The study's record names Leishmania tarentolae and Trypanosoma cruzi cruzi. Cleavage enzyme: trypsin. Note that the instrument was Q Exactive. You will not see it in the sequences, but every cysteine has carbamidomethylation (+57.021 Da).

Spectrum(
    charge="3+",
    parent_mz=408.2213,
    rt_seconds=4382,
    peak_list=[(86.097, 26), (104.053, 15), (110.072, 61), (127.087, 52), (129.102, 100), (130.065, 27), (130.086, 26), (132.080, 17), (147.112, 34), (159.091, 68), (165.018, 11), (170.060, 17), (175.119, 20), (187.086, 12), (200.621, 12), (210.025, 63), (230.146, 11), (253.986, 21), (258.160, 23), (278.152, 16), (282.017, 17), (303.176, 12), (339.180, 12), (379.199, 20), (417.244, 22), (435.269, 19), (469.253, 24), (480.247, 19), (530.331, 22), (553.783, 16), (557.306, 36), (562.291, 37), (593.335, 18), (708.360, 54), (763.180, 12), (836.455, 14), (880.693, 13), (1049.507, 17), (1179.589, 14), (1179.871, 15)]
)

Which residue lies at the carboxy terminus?
Lysine, symbol K.

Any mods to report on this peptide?
Nope.

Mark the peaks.
- y1, 147.112
- y2, 278.152
- y3, 379.199
- y4, 480.247
- y5, 593.335
- y6, 708.360
- y7, 836.455
- y8²⁺, 469.253
- y9²⁺, 562.291
- y1-H2O, 129.102
- y1-NH3, 130.086
- y9-NH3²⁺, 553.783
- a2, 258.160
- Imm-L/I, 86.097
- Imm-M, 104.053
- Imm-W, 159.091

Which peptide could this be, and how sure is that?
  VWTKDLTTMK, probability 99%

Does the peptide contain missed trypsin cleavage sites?
The chain stayed uncut after K4, which makes 1.